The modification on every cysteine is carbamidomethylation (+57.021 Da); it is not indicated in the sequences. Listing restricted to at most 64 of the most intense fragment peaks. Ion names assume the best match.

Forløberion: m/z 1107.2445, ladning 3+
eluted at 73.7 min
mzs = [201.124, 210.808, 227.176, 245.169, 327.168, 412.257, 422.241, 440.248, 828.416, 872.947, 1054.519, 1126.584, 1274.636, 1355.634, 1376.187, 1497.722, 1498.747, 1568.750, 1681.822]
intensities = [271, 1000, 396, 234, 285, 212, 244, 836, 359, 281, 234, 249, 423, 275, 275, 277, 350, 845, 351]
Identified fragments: 828.416 is y7 | 1126.584 is y10 | 1355.634 is y12 | 1497.722 is y14 | 1568.750 is y15 | 1681.822 is y16 | 1274.636 is y25^2+ | 201.124 is b2 | 440.248 is b5-H2O
Call: ISVSAINSPGSLAEIAQIAAANDANIHNLSMAR - 90%
Formula: C140H235N43O48S; Calculated monoisotopic mass: 3318.6990 Da; Mass error: +3.8 ppm; Intensity explained: 53%; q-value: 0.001; Protein match: GTP pyrophosphokinase rsh (rsh, Q57E90); Protein positions: 677-709; Organism: Brucella abortus; Observed mass: 3318.712 Da; Stretches of unproven order: I1-S2, V3-S8, P9-Q17, N22-D23, A24-I26, H27-R33

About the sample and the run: The sample originates from Brucella abortus. The peptides come from proteins digested with trypsin. The measurements were made on Q Exactive.